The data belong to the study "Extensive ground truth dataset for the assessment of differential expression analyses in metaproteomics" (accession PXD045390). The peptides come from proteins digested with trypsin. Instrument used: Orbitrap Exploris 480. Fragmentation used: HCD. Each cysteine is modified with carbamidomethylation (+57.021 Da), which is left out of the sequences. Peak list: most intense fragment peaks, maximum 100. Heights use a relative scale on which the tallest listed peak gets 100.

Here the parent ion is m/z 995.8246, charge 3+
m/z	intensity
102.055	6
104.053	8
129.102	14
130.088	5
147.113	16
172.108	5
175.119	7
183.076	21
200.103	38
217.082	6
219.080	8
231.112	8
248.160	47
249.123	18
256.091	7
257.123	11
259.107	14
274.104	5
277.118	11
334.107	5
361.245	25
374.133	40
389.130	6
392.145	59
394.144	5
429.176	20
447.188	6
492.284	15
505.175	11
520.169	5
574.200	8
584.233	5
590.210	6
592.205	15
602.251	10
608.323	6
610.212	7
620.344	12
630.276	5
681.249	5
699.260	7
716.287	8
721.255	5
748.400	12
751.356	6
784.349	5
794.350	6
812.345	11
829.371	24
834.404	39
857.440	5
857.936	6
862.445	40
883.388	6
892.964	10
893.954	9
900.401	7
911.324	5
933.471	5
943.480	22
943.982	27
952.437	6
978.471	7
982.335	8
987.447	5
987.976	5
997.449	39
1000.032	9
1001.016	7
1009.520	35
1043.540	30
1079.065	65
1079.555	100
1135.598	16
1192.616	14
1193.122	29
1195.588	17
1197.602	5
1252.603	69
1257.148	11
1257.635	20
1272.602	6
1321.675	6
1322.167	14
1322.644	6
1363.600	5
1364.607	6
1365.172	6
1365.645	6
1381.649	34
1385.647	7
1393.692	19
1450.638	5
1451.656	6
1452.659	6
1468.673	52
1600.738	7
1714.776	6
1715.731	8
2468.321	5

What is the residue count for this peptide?
28 residues long.

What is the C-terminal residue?
The residue is arginine (R).

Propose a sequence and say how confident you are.
AQGSEENIASLTAVINANPRDPEGYNVR, probability 99%

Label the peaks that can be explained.
175.119 -> y1 | 608.323 -> y5 | 834.404 -> y7 | 751.356 -> y13²⁺ | 857.440 -> y15²⁺ | 892.964 -> y16²⁺ | 943.480 -> y17²⁺ | 1000.032 -> y18²⁺ | 1043.540 -> y19²⁺ | 1079.065 -> y20²⁺ | 1135.598 -> y21²⁺ | 1192.616 -> y22²⁺ | 1257.148 -> y23²⁺ | 1321.675 -> y24²⁺ | 1365.172 -> y25²⁺ | 1393.692 -> y26²⁺ | 200.103 -> b2 | 257.123 -> b3 | 602.251 -> b6 | 716.287 -> b7 | 829.371 -> b8 | 900.401 -> b9 | 987.447 -> b10 | 1272.602 -> b13 | 183.076 -> b2-NH3 | 584.233 -> b6-H2O | 699.260 -> b7-NH3 | 812.345 -> b8-NH3 | 883.388 -> b9-NH3 | 172.108 -> a2 | 256.091 -> internal-GSE-H2O | 274.104 -> internal-GSE | 447.188 -> internal-PEGY | 102.055 -> imm(E) | 857.936 -> y15²⁺ iso1 | 943.982 -> y17²⁺ iso1 | 1193.122 -> y22²⁺ iso1 | 1322.167 -> y24²⁺ iso1
Probably co-isolated: EFDMSEGDAFNQQMITK, charge 2, m/z 995.93; its peaks: 147.113 -> y1 | 248.160 -> y2 | 277.118 -> b2 | 361.245 -> y3 | 392.145 -> b3 | 492.284 -> y4 | 620.344 -> y5 | 748.400 -> y6 | 862.445 -> y7 | 1009.520 -> y8 | 1195.588 -> y10 | 1252.603 -> y11 | 1381.649 -> y12 | 1468.673 -> y13